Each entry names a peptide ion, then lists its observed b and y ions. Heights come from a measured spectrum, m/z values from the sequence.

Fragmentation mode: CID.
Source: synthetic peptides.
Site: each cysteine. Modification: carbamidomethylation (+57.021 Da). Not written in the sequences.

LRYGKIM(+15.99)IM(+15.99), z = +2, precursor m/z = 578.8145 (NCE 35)
> 270.192;18 b2
> 279.137;36 y2
> 426.173;18 y3
> 439.749;18 b7 2+
> 490.277;9 b4
> 496.292;100 b8 2+
> 539.257;9 y4
> 618.372;27 b5
> 731.456;36 b6
> 878.492;27 b7
> 887.437;18 y7
> 991.576;36 b8

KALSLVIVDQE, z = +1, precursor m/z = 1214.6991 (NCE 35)
> 490.214;2 y4
> 513.340;7 b5
> 603.298;2 y5
> 612.408;35 b6
> 702.367;2 y6
> 725.492;55 b7
> 815.451;2 y7
> 824.560;89 b8
> 902.483;2 y8
> 939.587;100 b9
> 1015.567;3 y9
> 1067.646;72 b10
> 1086.604;4 y10

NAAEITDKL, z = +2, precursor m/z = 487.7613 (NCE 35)
> 186.087;38 b2
> 257.124;21 b3
> 260.197;6 y2
> 375.224;27 y3
> 386.167;30 b4
> 395.221;3 y7 2+
> 422.214;23 b8 2+
> 430.740;6 y8 2+
> 476.271;30 y4
> 499.251;19 b5
> 589.356;44 y5
> 600.299;9 b6
> 715.326;13 b7
> 718.398;55 y6
> 789.435;100 y7
> 843.421;41 b8
> 860.472;3 y8

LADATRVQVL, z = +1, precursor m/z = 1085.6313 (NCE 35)
> 614.398;1 y5
> 628.341;7 b6
> 715.446;2 y6
> 727.410;3 b7
> 786.483;100 y7
> 855.468;7 b8
> 901.510;7 y8
> 954.537;12 b9
> 972.547;24 y9

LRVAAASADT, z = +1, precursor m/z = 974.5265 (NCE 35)
> 582.372;1 b6
> 669.404;1 b7
> 740.441;3 b8
> 855.468;100 b9

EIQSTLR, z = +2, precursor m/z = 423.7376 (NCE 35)
> 175.119;15 y1
> 243.134;7 b2
> 288.203;26 y2
> 302.674;28 y5 2+
> 371.193;4 b3
> 389.251;24 y3
> 458.225;2 b4
> 476.283;100 y4
> 604.341;23 y5

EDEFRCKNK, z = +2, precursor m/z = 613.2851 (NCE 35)
> 245.077;7 b2
> 261.156;19 y2
> 374.119;6 b3
> 419.163;3 b6 2+
> 426.729;21 y6 2+
> 483.211;14 b7 2+
> 491.250;100 y7 2+
> 540.232;55 b8 2+
> 549.281;92 y4
> 677.289;7 b5
> 705.382;4 y5
> 852.451;10 y6
> 965.415;40 b7
> 1079.458;17 b8

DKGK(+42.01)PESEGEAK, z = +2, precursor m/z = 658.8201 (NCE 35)
> 218.150;5 y2
> 244.129;3 b2
> 301.151;1 b3
> 404.214;5 y4
> 471.256;31 b4
> 508.748;2 y9 2+
> 533.257;2 y5
> 601.307;27 y11 2+
> 620.289;8 y6
> 697.352;4 b6
> 749.331;1 y7
> 784.384;1 b7
> 846.384;100 y8
> 913.426;5 b8
> 1016.490;5 y9
> 1073.511;30 y10
> 1099.490;15 b10
> 1170.527;6 b11

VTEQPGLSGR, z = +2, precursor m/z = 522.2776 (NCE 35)
> 175.119;5 y1
> 201.123;15 b2
> 232.140;3 y2
> 293.669;9 y6 2+
> 319.172;15 y3
> 330.166;4 b3
> 357.698;4 y7 2+
> 422.220;17 y8 2+
> 432.257;4 y4
> 458.225;41 b4
> 472.743;11 y9 2+
> 489.278;10 y5
> 555.277;2 b5
> 586.331;100 y6
> 714.389;14 y7
> 725.383;6 b7
> 812.415;2 b8
> 843.432;20 y8
> 869.436;5 b9
> 944.480;2 y9

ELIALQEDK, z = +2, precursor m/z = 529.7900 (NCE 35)
> 243.134;13 b2
> 260.124;2 y4 2+
> 262.140;7 y2
> 316.666;1 y5 2+
> 356.218;10 b3
> 391.182;24 y3
> 408.727;99 y7 2+
> 427.255;6 b4
> 465.269;4 y8 2+
> 519.241;100 y4
> 540.339;3 b5
> 632.325;61 y5
> 668.398;3 b6
> 703.362;89 y6
> 797.440;5 b7
> 816.446;42 y7
> 912.467;7 b8
> 929.530;2 y8

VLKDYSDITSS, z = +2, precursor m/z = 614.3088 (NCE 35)
> 193.082;16 y2
> 213.160;8 b2
> 294.130;26 y3
> 341.255;12 b3
> 353.692;2 b6 2+
> 407.214;14 y4
> 411.206;2 b7 2+
> 456.282;12 b4
> 467.748;10 b8 2+
> 508.233;4 y9 2+
> 518.271;34 b9 2+
> 522.241;12 y5
> 561.787;34 b10 2+
> 564.775;6 y10 2+
> 619.345;6 b5
> 706.377;20 b6
> 772.336;6 y7
> 821.404;22 b7
> 887.363;14 y8
> 934.488;100 b8
> 1015.458;40 y9
> 1035.536;84 b9
> 1122.568;4 b10